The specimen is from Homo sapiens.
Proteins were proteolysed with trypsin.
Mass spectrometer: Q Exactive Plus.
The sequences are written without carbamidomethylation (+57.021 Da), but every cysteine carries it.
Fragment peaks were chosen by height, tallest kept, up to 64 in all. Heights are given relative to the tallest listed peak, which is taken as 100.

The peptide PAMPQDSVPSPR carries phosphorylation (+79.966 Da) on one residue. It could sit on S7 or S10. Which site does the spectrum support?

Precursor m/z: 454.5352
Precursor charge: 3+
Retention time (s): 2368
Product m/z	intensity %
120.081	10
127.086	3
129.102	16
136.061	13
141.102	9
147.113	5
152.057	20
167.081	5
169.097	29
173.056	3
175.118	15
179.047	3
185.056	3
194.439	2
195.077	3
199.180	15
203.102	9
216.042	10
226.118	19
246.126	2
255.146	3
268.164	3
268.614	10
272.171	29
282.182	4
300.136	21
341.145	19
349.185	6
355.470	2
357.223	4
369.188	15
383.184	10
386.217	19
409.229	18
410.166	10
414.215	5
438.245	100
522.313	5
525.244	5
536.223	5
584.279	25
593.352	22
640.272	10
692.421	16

Modification at S10 explains y4++ at 268.614 and y4+ at 536.223; modification at S7 does not. It sits on S10: PAMPQDSVPS[Phospho]PR.

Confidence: near certain
Peaks accounted for: a2+ (141.102), b2+ (169.097), y1+ (175.118), internal-PQ (226.118), y2-NH3+ (255.146), y4++ (268.614), y2+ (272.171), b3+ (300.136), internal-PQD (341.145), y4-H3PO4+ (438.245), b5+ (525.244), y4+ (536.223), b6+ (640.272)